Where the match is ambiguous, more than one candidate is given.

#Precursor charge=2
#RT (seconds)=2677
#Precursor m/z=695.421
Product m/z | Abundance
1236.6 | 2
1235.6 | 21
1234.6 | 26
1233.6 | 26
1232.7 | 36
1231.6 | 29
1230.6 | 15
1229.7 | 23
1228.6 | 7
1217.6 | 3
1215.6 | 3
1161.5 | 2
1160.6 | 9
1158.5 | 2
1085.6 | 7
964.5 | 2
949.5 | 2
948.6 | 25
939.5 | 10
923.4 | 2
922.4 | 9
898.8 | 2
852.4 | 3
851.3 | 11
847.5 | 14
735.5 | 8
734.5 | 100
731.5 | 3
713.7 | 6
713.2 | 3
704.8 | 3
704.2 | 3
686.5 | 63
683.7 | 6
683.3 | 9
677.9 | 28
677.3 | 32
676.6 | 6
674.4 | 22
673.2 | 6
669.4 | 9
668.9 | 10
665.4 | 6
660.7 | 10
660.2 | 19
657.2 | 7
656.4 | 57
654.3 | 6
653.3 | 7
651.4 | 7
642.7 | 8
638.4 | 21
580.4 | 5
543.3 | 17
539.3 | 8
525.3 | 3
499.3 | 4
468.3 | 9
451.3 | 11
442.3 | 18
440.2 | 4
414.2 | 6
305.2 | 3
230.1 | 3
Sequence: [TMTpro]-HTLPGEK[TMTpro] (confidence 99%)
Chemical formula: C50[13C]14H106N12[15N]4O17
Intensity explained: 42%
Bond coverage: 5 of 6
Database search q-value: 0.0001
Protein: RNA methyltransferase, TrmA family (KY5_6029, A0A291QHQ1)
Location: 56-62
Species: Streptomyces formicae
Order not fixed by the main ion series: P4-G5
Ion assignments: a1 (414.2), b1 (442.3), y1 (451.3), b2-H2O (525.3), b2 (543.3), y2 (580.4), b3-H2O (638.4), b3 (656.4), prec-H2O²⁺ (686.5), y4 (734.5), y5 (847.5), b6 (939.5), y6 (948.6), y6+i (949.5)

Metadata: Sample: Streptomyces formicae. Sample details: material: whole-cell biomass; medium: SFM agar; time: 5 days growth. The sample was digested using trypsin. Acquisition: CID on Orbitrap Eclipse. Fragment masses are of low resolution, good to about 0.5 m/z.